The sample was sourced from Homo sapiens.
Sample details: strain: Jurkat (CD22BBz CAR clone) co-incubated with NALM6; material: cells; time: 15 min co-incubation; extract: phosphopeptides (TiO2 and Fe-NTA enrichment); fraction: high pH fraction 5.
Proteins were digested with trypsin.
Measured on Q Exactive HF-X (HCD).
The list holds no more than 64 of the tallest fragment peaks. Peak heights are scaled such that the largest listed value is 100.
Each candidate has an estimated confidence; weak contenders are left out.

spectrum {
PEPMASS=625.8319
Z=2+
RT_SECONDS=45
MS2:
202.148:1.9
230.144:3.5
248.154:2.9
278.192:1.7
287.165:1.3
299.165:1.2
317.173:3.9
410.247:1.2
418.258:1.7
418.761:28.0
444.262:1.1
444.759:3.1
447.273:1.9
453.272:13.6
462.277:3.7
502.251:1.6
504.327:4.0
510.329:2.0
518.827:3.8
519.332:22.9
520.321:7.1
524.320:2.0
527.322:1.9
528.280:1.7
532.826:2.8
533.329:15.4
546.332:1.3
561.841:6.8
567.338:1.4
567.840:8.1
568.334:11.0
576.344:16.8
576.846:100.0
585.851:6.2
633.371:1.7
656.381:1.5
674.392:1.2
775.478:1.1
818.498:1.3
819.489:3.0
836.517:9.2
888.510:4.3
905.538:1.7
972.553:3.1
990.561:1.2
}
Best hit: DK(+4.03)S(+79.97)PGR(+6.02)PLER(+6.02), 0.99
Mods: a SILAC label on K2, phosphorylation on S3, a heavy SILAC label on R6 and a heavy SILAC label on R10; Formula: C36[13C]12H80[2H]4N17O19P; Calculated mass: 1249.6521 Da; Mass error: -2.3 ppm; Explained intensity: 65%; Bond coverage: 3 of 9; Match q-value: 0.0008; Protein: Citron Rho-interacting kinase (CIT, O14578); Species: Homo sapiens; Neutral mass: 1249.649 Da
Fragment annotation: 520.32: y_4; 836.52: y_7; 418.76: y_7++; 502.25: y_8++; 248.15: b_2; 818.50: y_7-H2O; 819.49: y_7-NH3; 410.25: y_7-NH3++; 905.54: y_8-H3PO4; 453.27: y_8-H3PO4++; 519.33: y_9-H3PO4++; 230.14: b_2-H2O; 317.17: b_3-H3PO4; 633.37: b_6-H3PO4; 972.55: b_9-H3PO4; 576.85: precursor-H3PO4++; 656.38: int. PGR(+6.02)PLE